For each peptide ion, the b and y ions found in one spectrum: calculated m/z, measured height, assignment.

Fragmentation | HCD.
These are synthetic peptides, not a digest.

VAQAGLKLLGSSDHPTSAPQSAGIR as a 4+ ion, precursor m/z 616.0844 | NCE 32
503.294 <1000> [y5]; 788.428 <592> [b16^2]; 364.706 <551> [y7^2]; 171.113 <428> [b2]; 299.171 <408> [b3]; 784.377 <408> [y16^2]; 788.087 <388> [y24^3]; 867.463 <367> [b18^2]
728.405 <347> [y7]; 345.224 <326> [y3]; 416.262 <306> [y4]; 764.408 <286> [y23^3]; 1084.575 <286> [y11]; 175.119 <265> [y1]; 631.352 <265> [y6]; 721.722 <265> [y22^3]
840.919 <265> [y17^2]; 542.791 <204> [y11^2]; 897.461 <184> [y18^2]; 831.944 <163> [b17^2]; 689.378 <143> [b14^2]; 781.493 <143> [b8]; 540.314 <102> [b6]; 611.320 <102> [y12^2]
698.043 <102> [y21^3]; 886.474 <102> [y9]; 370.208 <82> [b4]; 755.866 <82> [y15^2]; 799.442 <82> [y8]; 961.508 <82> [y19^2]; 987.522 <82> [y10]; 641.341 <61> [y19^3]
668.409 <61> [b7]; 427.230 <41> [b5]; 980.018 <41> [b20^2]; 1046.561 <41> [y21^2]; 1377.749 <41> [b14]; 288.203 <20> [y2]; 446.225 <20> [y13^3]

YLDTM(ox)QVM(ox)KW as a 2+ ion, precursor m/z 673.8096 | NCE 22
1070.464 <1000> [y8]; 277.155 <367> [b2]; 333.192 <333> [y2]; 1014.427 <333> [b8]; 480.228 <233> [y3]; 205.097 <200> [y1]; 392.182 <167> [b3]; 571.765 <167> [b9^2]
867.392 <167> [b7]; 955.438 <167> [y7]; 535.736 <100> [y8^2]; 579.296 <100> [y4]; 592.278 <100> [y9^2]; 493.229 <67> [b4]; 640.265 <67> [b5]; 707.354 <67> [y5]
854.390 <67> [y6]; 768.323 <33> [b6]

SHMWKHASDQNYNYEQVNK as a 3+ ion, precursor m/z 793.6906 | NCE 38
225.098 <1000> [b2]; 356.139 <390> [b3]; 261.156 <280> [y2]; 147.113 <120> [y1]; 360.224 <120> [y3]; 894.432 <90> [y7]; 542.218 <80> [b4]; 780.389 <80> [y6]
488.283 <70> [y4]; 617.325 <70> [y5]; 661.788 <70> [b11^2]; 800.341 <70> [b13^2]; 540.738 <60> [b9^2]; 604.767 <50> [b10^2]; 878.409 <50> [b7]; 1080.468 <50> [b9]
1171.538 <50> [y9]; 743.320 <40> [b12^2]; 670.313 <20> [b5]; 855.379 <20> [y14^2]; 1057.495 <20> [y8]

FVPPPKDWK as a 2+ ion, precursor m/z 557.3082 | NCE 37
770.420 <1000> [y6]; 673.367 <640> [y5]; 333.192 <630> [y2]; 385.713 <610> [y6^2]; 867.472 <580> [y7]; 434.240 <510> [y7^2]; 147.113 <150> [y1]; 247.144 <130> [b2]
448.219 <100> [y3]; 337.187 <90> [y5^2]; 576.314 <60> [y4]

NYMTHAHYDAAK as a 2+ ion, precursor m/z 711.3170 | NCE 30
278.114 <1000> [b2]; 1144.520 <510> [y10]; 1013.480 <480> [y9]; 147.113 <450> [y1]; 602.746 <440> [b10^2]; 912.432 <410> [y8]; 572.764 <390> [y10^2]; 1133.447 <390> [b9]
456.720 <360> [y8^2]; 704.336 <360> [y6]; 638.264 <340> [b11^2]; 218.150 <330> [y2]; 404.214 <330> [y4]; 409.154 <310> [b3]; 775.373 <280> [y7]

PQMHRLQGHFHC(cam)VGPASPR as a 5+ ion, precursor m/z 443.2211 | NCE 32
430.241 <1000> [y4]; 359.204 <740> [y3]; 272.172 <610> [y2]; 175.119 <600> [y1]; 527.294 <520> [y5]; 510.572 <440> [b12^3]; 457.228 <390> [b11^3]; 543.275 <390> [b9^2]
685.338 <390> [b11^2]; 616.809 <380> [b10^2]; 226.119 <330> [b2]; 562.602 <290> [b14^3]; 584.315 <240> [y6]; 264.150 <210> [y5^2]; 843.414 <120> [y8]; 543.594 <70> [b13^3]
136.589 <40> [y2^2]; 564.274 <40> [y10^2]; 765.354 <30> [b12^2]; 357.159 <20> [b3]; 180.106 <10> [y3^2]

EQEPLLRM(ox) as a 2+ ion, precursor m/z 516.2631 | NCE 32
645.375 <1000> [y5]; 323.191 <420> [y5^2]; 435.238 <290> [y3]; 774.418 <280> [y6]; 322.154 <260> [y2]; 258.108 <180> [b2]; 548.323 <160> [y4]; 166.053 <110> [y1]
387.151 <40> [b3]; 866.473 <10> [b7]

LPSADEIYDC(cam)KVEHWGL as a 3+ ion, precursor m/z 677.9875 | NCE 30
911.409 <1000> [y15^2]; 641.304 <674> [y5]; 959.936 <652> [y16^2]; 514.753 <565> [y8^2]; 211.144 <544> [b2]; 375.203 <478> [y3]; 613.283 <478> [b6]; 867.893 <370> [y14^2]
740.373 <326> [y6]; 1306.589 <326> [y10]; 653.798 <261> [y10^2]; 832.375 <261> [y13^2]; 132.102 <239> [y1]; 829.380 <239> [b14^2]; 1143.525 <239> [y9]; 512.262 <217> [y4]
710.340 <196> [y11^2]; 1028.498 <196> [y8]; 726.367 <174> [b7]; 298.176 <152> [b3]; 189.123 <130> [y2]; 774.861 <130> [y12^2]; 1004.457 <130> [b9]; 484.240 <109> [b5]

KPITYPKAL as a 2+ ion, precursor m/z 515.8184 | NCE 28
450.271 <1000> [b8^2]; 603.350 <990> [b5]; 902.535 <890> [y8]; 226.155 <880> [b2]; 451.771 <780> [y8^2]; 428.287 <770> [y4]; 203.139 <730> [y2]; 828.498 <530> [b7]
692.398 <390> [y6]; 700.403 <310> [b6]; 805.482 <290> [y7]; 339.239 <280> [b3]; 132.102 <270> [y1]; 414.753 <220> [b7^2]; 591.350 <200> [y5]; 440.287 <190> [b4]
331.234 <100> [y3]; 899.535 <50> [b8]; 350.705 <30> [b6^2]; 403.245 <10> [y7^2]

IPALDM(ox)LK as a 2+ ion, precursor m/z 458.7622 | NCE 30
402.220 <1000> [y7^2]; 706.380 <260> [y6]; 803.433 <190> [y7]; 635.343 <150> [y5]; 522.259 <50> [y4]; 211.144 <30> [b2]; 407.232 <30> [y3]; 147.113 <20> [y1]
282.181 <20> [b3]; 657.328 <20> [b6]

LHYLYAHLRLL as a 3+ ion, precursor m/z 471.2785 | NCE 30
251.150 <1000> [b2]; 581.343 <854> [y9^2]; 514.371 <729> [y4]; 326.219 <542> [y5^2]; 885.531 <542> [y7]; 132.102 <521> [y1]; 651.430 <500> [y5]; 443.269 <479> [y7^2]
722.467 <458> [y6]; 414.214 <333> [b3]; 499.811 <333> [y8^2]; 649.872 <292> [y10^2]; 401.287 <208> [y3]; 361.737 <167> [y6^2]; 527.298 <125> [b4]; 998.615 <125> [y8]
690.361 <104> [b5]; 761.398 <104> [b6]; 245.186 <62> [y2]; 449.732 <62> [b7^2]; 640.867 <62> [b10^2]

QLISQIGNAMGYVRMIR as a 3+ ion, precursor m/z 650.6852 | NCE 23
634.324 <1000> [y11^2]; 798.411 <896> [y14^2]; 854.953 <759> [y15^2]; 690.866 <552> [y12^2]; 242.150 <310> [b2]; 754.895 <241> [y13^2]; 355.234 <138> [b3]; 605.813 <103> [y10^2]
911.495 <69> [y16^2]; 442.266 <34> [b4]